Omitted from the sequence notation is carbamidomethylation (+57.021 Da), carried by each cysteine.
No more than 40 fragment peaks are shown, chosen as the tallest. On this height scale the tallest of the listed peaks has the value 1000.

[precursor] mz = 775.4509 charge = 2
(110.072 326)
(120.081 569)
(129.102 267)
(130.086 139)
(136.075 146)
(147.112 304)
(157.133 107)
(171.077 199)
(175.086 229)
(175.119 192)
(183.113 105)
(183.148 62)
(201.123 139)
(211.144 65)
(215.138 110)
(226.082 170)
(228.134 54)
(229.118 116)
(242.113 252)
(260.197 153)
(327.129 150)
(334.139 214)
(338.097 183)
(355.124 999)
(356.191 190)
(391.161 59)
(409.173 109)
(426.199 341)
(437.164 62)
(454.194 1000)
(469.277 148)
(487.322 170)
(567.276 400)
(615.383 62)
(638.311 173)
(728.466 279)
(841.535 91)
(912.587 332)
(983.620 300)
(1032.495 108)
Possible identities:
1) [Gln->pyro-Glu]-QNEVLAAILQNILK, probability 99%
Modified residues: cyclisation to pyroglutamate on the N-terminus
Formula: C70H120N18O21
Mass error: -0.2 ppm
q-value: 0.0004
Observed mass: 1548.887 Da
Annotation:
y1-18	129.102
y1-17	130.086
y1	147.112
EV-28 internal	201.123
b2	226.082
NI internal	228.134
EV internal	229.118
y2	260.197
a3	327.129
b3-17	338.097
b3	355.124
LQN internal	356.191
a4	426.199
b4-17	437.164
b4	454.194
ILQN internal	469.277
y4	487.322
b5	567.276
y5	615.383
b6	638.311
y6	728.466
y8	912.587
y9	983.620

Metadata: Species listed for the study: Spodoptera frugiperda and Trichoplusia ni. Experimental condition: strain: Sf21; material: cells; extract: tryptic peptides, high pH reversed-phase prefractionated; method: MaxQuant Andromeda peak list, HCD FTMS. enzyme=trypsin. Fragments with a clear isotope pattern were recalculated as singly charged ions.